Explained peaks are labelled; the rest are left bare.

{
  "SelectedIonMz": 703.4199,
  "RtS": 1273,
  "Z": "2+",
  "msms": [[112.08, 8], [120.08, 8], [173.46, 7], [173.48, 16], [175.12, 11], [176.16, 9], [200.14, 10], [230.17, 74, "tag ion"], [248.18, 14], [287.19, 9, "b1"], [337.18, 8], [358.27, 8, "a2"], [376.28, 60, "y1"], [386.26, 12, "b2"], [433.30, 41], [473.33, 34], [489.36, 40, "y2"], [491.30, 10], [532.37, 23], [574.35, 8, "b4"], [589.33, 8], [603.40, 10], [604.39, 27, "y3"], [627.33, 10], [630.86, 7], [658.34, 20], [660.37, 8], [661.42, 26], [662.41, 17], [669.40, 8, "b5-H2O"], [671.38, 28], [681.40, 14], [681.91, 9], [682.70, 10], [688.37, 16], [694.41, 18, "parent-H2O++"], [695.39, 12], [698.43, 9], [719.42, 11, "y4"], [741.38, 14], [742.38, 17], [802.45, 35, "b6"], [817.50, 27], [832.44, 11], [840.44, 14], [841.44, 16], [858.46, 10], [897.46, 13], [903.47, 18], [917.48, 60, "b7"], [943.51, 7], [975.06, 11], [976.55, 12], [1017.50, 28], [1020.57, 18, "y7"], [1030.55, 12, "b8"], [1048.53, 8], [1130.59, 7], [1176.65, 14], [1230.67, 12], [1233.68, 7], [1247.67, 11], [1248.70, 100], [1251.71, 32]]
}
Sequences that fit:
1) [TMT6plex]-GVSTLDDIK[TMT6plex] (confidence 99%)
Modified residues: a TMT 6/10/11-plex tag on the N-terminus and a TMT 6/10/11-plex tag on K9 | Molecular formula: C56[13C]8H110N12[15N]2O20 | Monoisotopic mass: 1404.8230 Da | Mass error: +1.6 ppm | Matched intensity: 33% | Residues the ladder does not order: S3-T4

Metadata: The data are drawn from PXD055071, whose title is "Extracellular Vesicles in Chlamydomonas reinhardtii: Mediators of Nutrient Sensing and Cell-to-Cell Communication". Taxon: Chlamydomonas reinhardtii. Conditions of this sample: material: extracellular vesicles from culture medium. Proteins were subjected to digestion with trypsin. Tandem mass spectra were obtained on Orbitrap Fusion by means of HCD fragmentation.